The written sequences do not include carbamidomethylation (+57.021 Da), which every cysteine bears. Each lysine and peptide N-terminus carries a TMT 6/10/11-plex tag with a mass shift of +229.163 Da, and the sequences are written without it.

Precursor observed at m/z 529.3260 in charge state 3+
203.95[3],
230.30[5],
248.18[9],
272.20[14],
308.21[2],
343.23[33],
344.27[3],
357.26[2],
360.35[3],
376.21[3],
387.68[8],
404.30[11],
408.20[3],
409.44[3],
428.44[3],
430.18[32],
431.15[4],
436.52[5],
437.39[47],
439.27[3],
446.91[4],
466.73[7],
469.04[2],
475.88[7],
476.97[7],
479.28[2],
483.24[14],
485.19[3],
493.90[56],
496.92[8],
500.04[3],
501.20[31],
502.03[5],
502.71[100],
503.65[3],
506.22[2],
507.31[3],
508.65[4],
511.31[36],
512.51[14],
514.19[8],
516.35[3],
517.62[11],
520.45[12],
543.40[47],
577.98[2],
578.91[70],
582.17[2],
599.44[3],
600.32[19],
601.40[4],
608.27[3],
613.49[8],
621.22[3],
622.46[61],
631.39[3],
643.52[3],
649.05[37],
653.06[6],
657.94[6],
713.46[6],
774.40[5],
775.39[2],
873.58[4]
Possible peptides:
1. AAAFLAVLVASAPR [high, 99%]
Theoretical neutral mass: 1584.9555 Da
Precursor error: +0.5 ppm
Protein: Beta-1,3-galactosyltransferase 6 (B3GALT6, Q96L58)
Protein positions: 55-68
Species: Homo sapiens
Neutral mass: 1584.956 Da
Residues the ladder does not order: A2-A6, P13-R14
Identified fragments: 272.20 [y2], 343.23 [y3], 430.18 [y4], 501.20 [y5], 600.32 [y6], 713.46 [y7], 357.26 [y7 2+], 643.52 [y13 2+], 774.40 [b6], 387.68 [b6 2+], 873.58 [b7], 437.39 [b7 2+], 493.90 [b8 2+], 543.40 [b9 2+], 578.91 [b10 2+], 622.46 [b11 2+], 483.24 [y5-H2O], 649.05 [b12-H2O 2+], 431.15 [y4 M+1], 502.03 [y5 M+1], 601.40 [y6 M+1], 775.39 [b6 M+1]

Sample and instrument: The sample material stems from Homo sapiens. The sample: material: cells; health: high grade serous ovarian cancer; extract: acetyl-lysine peptide enrichment (acetylome); multiplexed conditions: cell line pairs (platinum-sensitive and resistant), carboplatin 8 h, 24 h or vehicle, plus bridge channel. The digesting enzyme was trypsin. For these measurements the instrument was Orbitrap Fusion and fragmentation was done by CID. Fragment masses are of low resolution, good to about 0.5 m/z.